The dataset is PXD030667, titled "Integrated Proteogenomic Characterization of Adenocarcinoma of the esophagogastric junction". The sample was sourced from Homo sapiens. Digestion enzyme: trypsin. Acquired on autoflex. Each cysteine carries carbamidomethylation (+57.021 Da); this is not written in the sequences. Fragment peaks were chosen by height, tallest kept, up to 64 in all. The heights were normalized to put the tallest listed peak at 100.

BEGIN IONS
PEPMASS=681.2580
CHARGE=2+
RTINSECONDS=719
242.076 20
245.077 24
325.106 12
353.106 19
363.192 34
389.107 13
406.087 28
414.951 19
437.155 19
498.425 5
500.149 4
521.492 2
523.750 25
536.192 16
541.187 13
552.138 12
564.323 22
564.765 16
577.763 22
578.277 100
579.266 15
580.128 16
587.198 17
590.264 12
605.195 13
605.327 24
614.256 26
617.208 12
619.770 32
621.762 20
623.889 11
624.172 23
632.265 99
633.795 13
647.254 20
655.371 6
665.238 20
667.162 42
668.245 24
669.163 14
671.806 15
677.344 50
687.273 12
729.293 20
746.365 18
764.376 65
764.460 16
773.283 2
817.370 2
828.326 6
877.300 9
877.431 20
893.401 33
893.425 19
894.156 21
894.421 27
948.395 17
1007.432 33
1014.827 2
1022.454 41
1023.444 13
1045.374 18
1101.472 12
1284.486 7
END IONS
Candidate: S[+79.9663]GDEESVSQTDK
Posterior probability: 99%
Chemical formula: C49H81N14O29P
Explained intensity: 38%
Cleavages seen: 6 of 11
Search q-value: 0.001
Source protein: Oxysterol-binding protein 1 (OSBP, P22059)
Measured neutral mass: 1360.501 Da
Specificity: one end was not made by the enzyme
Ions assigned: 578.277 is y5; 632.265 is prec-H3PO4++; 764.376 is y7; 677.344 is y6; 667.162 is b6-H2O; 1022.454 is y9; 363.192 is y3; 242.076 is b3-H3PO4; 893.425 is y8; 746.365 is y7-H2O; 587.198 is b6-H3PO4; 580.128 is b5-H2O; 773.283 is b8-H3PO4